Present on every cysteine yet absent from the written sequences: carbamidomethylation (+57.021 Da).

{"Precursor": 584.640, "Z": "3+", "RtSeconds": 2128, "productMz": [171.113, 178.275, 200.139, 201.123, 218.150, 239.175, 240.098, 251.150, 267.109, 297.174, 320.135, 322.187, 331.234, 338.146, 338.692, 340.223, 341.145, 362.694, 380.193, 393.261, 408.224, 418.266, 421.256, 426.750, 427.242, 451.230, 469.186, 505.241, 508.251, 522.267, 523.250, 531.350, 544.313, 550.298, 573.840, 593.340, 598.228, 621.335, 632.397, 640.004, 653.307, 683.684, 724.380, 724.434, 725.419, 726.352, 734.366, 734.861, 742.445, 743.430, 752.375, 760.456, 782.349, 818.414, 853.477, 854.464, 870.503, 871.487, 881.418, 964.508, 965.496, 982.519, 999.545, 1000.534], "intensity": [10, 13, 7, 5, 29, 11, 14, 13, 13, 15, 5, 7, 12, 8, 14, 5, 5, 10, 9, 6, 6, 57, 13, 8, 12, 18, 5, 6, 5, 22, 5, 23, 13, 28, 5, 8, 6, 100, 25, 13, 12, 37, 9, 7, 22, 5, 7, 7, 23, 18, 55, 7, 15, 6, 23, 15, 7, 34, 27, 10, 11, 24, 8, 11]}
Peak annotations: 621.335 (b6); 418.266 (y4); 752.375 (b7); 871.487 (y8); 218.150 (y2); 550.298 (b5); 881.418 (b8); 632.397 (y6); 982.519 (y9-18); 742.445 (y7-18); 853.477 (y8-18); 531.350 (y5); 743.430 (y7-17); 451.230 (int. AIHE); 854.464 (y8-17); 240.098 (int. Q(-17.03)Q); 267.109 (int. HE); 421.256 (b4); 251.150 (int. IH); 427.242 (y8-18^2); 331.234 (y3); 1000.534 (y9); 171.113 (b2); 724.380 (a7); 380.193 (int. IHE); 593.340 (a6); 338.146 (int. HEA); 322.187 (int. AIH); 734.861 (y13^2); 734.366 (b7-18); 200.139 (y2-18); 760.456 (y7); 393.261 (a4); 469.186 (int. HEAM); 201.123 (y2-17); 341.145 (int. Q(-17.03)QT); 320.135 (int. HEA-18); 726.352 (y13-17^2)
Shortlist:
  VAIHEAMEQ(-17.03)QTISIAK (0.55)
  VAIHEAMEQQ(-17.03)TISIAK (0.20)
The site of the modification is ambiguous.
Measured neutral mass: 1750.898 Da

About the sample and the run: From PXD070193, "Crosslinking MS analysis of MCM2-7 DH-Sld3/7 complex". The sample comes from Saccharomyces cerevisiae. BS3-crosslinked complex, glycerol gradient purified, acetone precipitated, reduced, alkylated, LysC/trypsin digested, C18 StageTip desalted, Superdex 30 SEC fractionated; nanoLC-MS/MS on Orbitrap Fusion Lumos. Experimental condition: run type: fraction series; material: purified MCM2-7 double hexamer-Sld3/Sld7 protein complex; treatment: BS3 crosslinking; dose: 5 mM BS3; extract: tryptic peptides, size exclusion enriched crosslinked peptides; fraction: SEC fraction 9. Proteins were subjected to digestion with trypsin. Spectrometer: Orbitrap Fusion Lumos.